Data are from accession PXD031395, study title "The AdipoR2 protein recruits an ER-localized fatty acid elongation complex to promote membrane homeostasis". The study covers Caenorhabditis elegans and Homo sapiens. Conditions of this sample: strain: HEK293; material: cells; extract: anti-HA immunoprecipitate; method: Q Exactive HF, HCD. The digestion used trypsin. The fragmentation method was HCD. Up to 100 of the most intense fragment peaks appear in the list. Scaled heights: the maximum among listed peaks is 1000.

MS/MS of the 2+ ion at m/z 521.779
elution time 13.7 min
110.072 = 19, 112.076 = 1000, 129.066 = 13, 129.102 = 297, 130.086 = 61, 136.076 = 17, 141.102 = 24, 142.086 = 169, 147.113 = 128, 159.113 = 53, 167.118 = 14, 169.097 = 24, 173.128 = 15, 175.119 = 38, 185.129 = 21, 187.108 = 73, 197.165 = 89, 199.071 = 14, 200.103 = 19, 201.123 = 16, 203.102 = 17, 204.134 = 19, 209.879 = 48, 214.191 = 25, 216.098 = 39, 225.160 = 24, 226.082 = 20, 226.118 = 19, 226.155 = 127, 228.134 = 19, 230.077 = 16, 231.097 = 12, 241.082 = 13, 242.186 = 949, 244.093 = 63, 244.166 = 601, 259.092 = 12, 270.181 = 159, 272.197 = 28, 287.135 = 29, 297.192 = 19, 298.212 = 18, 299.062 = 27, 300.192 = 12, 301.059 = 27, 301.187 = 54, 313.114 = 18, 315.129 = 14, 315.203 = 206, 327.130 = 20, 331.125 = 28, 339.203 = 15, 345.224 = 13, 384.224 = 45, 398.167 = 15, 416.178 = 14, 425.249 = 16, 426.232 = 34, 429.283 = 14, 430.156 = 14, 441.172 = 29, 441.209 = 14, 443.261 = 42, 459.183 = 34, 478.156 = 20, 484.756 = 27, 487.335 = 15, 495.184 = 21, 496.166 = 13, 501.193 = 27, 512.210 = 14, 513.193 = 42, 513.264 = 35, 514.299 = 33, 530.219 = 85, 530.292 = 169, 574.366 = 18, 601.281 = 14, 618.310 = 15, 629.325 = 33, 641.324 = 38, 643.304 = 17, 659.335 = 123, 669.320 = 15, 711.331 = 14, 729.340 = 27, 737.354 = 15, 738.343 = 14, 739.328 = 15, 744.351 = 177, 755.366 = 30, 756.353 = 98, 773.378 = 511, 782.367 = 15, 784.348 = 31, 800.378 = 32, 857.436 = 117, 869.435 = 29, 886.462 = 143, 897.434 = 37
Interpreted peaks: {"147.113": "y1+ +K", "244.166": "y2+ +P", "315.203": "y3+ +A", "443.261": "y4+ +Q", "530.292": "y5+ +S", "659.335": "y6+ +E", "773.378": "y7+ +N", "886.462": "y8+ +L", "270.181": "b2+ +K[+27.9949]L", "384.224": "b3+ +N", "513.264": "b4+ +E", "130.086": "y1-NH3+", "226.155": "y2-H2O+", "297.192": "y3-H2O+", "425.249": "y4-H2O+", "426.232": "y4-NH3+", "641.324": "y6-H2O+", "755.366": "y7-H2O+", "756.353": "y7-NH3+", "869.435": "y8-NH3+", "711.331": "b6-NH3+", "782.367": "b7-NH3+", "129.102": "a1+", "242.186": "a2+", "141.102": "internal AP-CO", "169.097": "internal AP", "200.103": "internal QA", "216.098": "internal SQ", "226.082": "internal NE-H2O", "228.134": "internal LN", "244.093": "internal NE", "287.135": "internal SQA", "313.114": "internal NES-H2O", "331.125": "internal NES", "416.178": "internal ESQA", "459.183": "internal NESQ"}
Sequence: K[+27.9949]LNESQAPK
Assignment confidence: strong
Alternative assignments: none
Modified residues: formylation on K1; Monoisotopic mass: 1041.5455 Da; Intensity explained: 59%; Protein match: Immunoglobulin G-binding protein A (spa, P38507); Neutral mass: 1041.543 Da